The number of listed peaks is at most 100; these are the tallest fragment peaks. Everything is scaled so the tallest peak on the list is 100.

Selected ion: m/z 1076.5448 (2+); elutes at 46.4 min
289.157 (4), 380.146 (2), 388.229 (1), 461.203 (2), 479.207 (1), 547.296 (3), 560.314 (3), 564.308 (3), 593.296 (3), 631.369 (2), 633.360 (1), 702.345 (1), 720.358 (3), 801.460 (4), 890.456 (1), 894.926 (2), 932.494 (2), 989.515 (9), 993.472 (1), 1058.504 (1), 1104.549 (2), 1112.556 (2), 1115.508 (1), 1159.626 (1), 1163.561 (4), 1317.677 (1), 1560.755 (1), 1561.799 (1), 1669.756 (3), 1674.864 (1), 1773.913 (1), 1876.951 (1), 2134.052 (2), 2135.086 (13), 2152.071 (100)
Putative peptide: YDTVLQDGTGIGMGLATAVNR
Probability correct: 0.99
Modified residues: none; Molecular formula: C91H150N26O32S; Share of listed intensity explained: 76%; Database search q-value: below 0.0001; Neutral mass: 2151.075 Da
Peaks accounted for: y2 = 289.157 | b3 = 380.146 | y3 = 388.229 | b4-18 = 461.203 | b4 = 479.207 | y5 = 560.314 | b6-18 = 702.345 | b6 = 720.358 | y8 = 801.460 | y9 = 932.494 | y10 = 989.515 | b9 = 993.472 | y12 = 1159.626 | b11 = 1163.561 | y14 = 1317.677 | y16 = 1560.755 | precursor = 2152.071

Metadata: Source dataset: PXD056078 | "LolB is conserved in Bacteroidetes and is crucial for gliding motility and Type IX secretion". The analysed material came from Flavobacterium johnsoniae. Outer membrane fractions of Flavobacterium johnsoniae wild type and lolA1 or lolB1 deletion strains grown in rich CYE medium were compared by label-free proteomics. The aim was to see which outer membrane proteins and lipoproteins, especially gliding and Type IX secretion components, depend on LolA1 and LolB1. Digestion: trypsin. The experiment used timsTOF Pro as its mass spectrometer.